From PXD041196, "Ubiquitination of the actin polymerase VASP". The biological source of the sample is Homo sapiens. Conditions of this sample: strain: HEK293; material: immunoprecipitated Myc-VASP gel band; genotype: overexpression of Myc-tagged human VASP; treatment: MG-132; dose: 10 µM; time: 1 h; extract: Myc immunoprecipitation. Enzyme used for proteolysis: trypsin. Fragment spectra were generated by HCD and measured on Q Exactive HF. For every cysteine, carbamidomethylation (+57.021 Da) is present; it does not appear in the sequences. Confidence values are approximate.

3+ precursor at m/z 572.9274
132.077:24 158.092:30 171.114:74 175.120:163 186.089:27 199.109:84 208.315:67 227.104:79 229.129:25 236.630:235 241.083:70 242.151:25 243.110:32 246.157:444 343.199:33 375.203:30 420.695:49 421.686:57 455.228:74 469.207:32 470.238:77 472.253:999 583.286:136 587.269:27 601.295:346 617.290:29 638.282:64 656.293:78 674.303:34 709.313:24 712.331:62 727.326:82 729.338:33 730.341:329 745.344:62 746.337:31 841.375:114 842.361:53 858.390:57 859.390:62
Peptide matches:
1) TP(ox)KDESANQEEPEAR | 60%
Marked peaks:
158.092  y1-NH3
175.120  y1
186.089  int. AN
199.109  int. EP-CO
227.104  int. EP
229.129  y2-NH3
236.630  y4(2+)
242.151  int. P(ox)K
243.110  int. NQ
246.157  y2
343.199  b3
375.203  y3
420.695  y7-H2O(2+)
421.686  b8-NH3(2+)
455.228  y4-NH3
472.253  y4
583.286  y5-H2O
587.269  b5
601.295  y5
656.293  b6-H2O
674.303  b6
712.331  y6-H2O
727.326  b7-H2O
730.341  y6
745.344  b7
841.375  b8-H2O
842.361  b8-NH3
858.390  y7
859.390  b8